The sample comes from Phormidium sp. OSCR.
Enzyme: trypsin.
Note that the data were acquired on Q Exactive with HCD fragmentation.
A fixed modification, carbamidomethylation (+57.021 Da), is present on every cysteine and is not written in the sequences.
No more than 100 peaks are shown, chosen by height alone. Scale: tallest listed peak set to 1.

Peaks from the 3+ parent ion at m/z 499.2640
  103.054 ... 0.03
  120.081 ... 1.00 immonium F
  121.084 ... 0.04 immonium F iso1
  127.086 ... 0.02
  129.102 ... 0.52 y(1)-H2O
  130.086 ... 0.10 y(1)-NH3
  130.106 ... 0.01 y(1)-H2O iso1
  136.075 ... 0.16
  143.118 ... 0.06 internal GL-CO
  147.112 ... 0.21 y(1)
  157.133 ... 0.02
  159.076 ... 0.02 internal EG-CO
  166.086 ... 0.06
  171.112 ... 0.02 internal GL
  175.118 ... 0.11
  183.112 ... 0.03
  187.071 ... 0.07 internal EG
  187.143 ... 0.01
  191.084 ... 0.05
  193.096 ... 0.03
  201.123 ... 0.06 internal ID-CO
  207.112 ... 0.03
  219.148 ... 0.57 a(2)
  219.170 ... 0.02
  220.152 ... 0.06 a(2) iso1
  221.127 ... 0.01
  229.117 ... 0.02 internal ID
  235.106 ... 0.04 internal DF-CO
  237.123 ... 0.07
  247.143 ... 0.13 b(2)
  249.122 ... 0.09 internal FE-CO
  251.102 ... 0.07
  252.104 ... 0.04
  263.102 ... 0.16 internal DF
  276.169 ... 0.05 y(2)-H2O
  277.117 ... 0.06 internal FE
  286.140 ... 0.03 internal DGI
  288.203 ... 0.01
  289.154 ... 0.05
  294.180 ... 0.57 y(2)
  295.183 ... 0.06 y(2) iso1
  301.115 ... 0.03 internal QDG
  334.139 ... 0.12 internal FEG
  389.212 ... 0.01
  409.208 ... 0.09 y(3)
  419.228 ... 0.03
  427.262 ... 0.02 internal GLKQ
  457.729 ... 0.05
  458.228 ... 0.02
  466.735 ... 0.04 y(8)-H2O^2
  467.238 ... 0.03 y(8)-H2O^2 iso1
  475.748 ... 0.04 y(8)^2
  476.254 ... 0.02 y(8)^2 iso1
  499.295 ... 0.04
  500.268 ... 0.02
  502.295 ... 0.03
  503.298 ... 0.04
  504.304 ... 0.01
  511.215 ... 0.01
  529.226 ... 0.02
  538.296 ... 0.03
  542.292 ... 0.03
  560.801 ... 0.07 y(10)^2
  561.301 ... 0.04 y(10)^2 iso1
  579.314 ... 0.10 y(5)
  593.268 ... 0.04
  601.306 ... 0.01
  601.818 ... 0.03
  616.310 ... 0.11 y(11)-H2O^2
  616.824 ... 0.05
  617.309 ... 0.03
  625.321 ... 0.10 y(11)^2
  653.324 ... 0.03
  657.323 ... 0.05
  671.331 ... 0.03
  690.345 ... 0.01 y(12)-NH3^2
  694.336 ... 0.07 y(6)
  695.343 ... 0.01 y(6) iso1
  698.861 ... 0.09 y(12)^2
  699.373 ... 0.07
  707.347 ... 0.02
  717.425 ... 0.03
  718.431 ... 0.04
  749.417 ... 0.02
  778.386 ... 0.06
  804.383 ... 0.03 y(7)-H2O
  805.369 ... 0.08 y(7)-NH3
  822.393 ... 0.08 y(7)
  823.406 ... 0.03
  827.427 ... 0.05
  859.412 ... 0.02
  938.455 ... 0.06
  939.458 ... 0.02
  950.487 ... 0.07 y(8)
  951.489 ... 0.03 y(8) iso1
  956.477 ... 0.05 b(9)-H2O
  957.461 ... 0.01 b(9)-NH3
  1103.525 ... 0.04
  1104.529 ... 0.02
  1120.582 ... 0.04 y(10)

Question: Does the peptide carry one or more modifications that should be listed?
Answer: None to report.

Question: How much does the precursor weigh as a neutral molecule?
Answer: Neutral mass = 3 × (m/z − 1.00728) = 1494.770 Da.

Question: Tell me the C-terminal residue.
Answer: K, lysine.

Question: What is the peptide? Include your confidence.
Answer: VFEGLKQDGIDFK (99%)

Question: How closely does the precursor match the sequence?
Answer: Referenced to the computed m/z of 499.2646, the error is -1.1 ppm.